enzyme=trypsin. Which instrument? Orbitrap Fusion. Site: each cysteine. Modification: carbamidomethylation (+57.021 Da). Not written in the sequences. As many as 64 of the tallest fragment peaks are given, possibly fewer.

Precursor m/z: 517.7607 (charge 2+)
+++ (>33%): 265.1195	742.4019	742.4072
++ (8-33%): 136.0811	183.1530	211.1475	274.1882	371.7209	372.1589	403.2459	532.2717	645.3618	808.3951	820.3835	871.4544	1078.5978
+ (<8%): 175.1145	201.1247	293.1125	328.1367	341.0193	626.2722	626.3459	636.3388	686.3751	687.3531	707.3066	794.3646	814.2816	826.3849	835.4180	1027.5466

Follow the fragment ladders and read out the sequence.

With a charge of 2+, the precursor at m/z 517.7607 amounts to 1033.507 Da as a neutral molecule.

From a start of water plus a proton (19.018), the y ions read from the C-terminal end:
y2 274.1882: +255.1704 = a gap (could be R + V, in either order)
y4 532.2717: +258.0835 = perhaps E + E
y5 645.3618: +113.0901 = L/I
y6 742.4072: +97.0454 = P
y7 871.4544: +129.0472 = E
From the end of the y ladder to the whole peptide (MH+): 163.06 = Y

That gives YEPL<gap 258.0835><gap 255.1704>; these steps do not settle the rest. L is written for L/I.

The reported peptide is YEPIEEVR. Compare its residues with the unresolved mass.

EE accounts for the 258.0835 gap (calc. 258.085).
VR accounts for the 255.1704 gap (calc. 255.170).
Calculated mass 1033.508 Da; observed 1033.507 Da.

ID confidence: 99%
Fragment ions: 265.1195 (a2); 274.1882 (y2); 293.1125 (b2); 372.1589 (b3-H2O); 532.2717 (y4); 645.3618 (y5); 742.4072 (y6); 871.4544 (y7)